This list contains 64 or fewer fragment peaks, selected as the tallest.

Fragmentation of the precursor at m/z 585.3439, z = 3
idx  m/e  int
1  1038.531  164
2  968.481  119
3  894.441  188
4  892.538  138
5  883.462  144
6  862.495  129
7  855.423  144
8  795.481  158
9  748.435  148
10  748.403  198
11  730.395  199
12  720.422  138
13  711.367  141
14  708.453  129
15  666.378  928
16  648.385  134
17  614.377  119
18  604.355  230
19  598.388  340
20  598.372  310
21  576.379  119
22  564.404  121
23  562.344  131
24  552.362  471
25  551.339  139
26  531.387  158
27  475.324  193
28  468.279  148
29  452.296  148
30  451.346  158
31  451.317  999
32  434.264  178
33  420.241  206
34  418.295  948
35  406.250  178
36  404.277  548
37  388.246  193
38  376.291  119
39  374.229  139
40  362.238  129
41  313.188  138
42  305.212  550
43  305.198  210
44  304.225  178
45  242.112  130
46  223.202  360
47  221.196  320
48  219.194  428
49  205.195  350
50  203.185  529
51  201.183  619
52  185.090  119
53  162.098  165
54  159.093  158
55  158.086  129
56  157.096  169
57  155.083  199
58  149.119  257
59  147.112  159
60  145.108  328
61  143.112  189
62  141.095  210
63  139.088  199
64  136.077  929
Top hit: [iTRAQ8plex]-VFDPVPSGVTK[iTRAQ8plex]
Estimated confidence: very strong, 99%
Other candidates: nothing close
Modifications: an iTRAQ 8-plex tag on the N-terminus and an iTRAQ 8-plex tag on K11
Monoisotopic mass: 1753.0235 Da
Matched intensity: 26%
Bonds covered: 8 of 10
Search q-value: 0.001
Neutral mass: 1753.010 Da
Matched peaks: 242.112 = int. PSG; 305.212 = tag ion; 404.277 = b1+; 451.317 = y1+; 551.339 = b2+; 552.362 = y2+; 666.378 = b3+; 708.453 = y4+; 795.481 = y5+; 862.495 = b5+; 892.538 = y6+

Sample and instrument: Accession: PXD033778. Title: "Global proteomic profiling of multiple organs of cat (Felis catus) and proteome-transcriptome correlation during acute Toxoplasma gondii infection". The analysed material came from Felis catus. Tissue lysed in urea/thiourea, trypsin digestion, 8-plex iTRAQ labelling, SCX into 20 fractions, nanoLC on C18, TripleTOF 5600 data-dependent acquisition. Experimental condition: time: 7 days post-infection. The digest was prepared with trypsin. MS/MS acquired on TripleTOF 5600.